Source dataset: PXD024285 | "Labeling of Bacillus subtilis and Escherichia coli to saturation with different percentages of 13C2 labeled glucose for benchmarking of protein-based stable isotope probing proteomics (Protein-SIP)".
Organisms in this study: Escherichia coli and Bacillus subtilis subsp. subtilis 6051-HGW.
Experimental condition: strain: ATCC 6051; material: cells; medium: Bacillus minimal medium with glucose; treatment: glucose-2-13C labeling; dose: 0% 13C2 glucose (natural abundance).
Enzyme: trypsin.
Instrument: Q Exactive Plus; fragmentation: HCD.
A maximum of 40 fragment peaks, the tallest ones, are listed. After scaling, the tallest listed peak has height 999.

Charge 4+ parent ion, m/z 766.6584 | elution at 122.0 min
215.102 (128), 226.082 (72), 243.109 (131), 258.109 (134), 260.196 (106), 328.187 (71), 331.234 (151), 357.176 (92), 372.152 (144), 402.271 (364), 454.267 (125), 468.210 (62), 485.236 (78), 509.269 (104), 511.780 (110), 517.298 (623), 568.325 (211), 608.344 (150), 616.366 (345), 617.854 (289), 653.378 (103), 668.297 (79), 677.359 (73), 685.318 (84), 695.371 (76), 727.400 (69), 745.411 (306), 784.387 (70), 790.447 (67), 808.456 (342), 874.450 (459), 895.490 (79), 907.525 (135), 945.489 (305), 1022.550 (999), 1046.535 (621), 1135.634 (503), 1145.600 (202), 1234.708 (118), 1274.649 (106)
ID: VPTPNVSLVDLVAELNQEVTAEEVN[+0.9840]AALK - secure
Chemical formula: C134H223N33O48; Calculated mass: 3062.6023 Da; Mass error: +0.7 ppm; Explained intensity: 85%; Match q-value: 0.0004; Measured neutral mass: 3062.604 Da
Assigned peaks:
b10 1022.550
y5 517.298
y10 1046.535
b11 1135.634
y8 874.450
y4 402.271
y6 616.366
b8 808.456
y7 745.411
y9 945.489
y11 1145.600
y3 331.234
b6 608.344
int. NQE 372.152
b9 907.525
int. QE 258.109
int. NQ 243.109
int. VD 215.102
b12 1234.708
y2 260.196
y12 1274.649
b5 509.269
int. ELN 357.176
int. ELNQ 485.236
b7 695.371
b7-H2O 677.359
int. LVD 328.187
y7-H2O 727.400
b8-H2O 790.447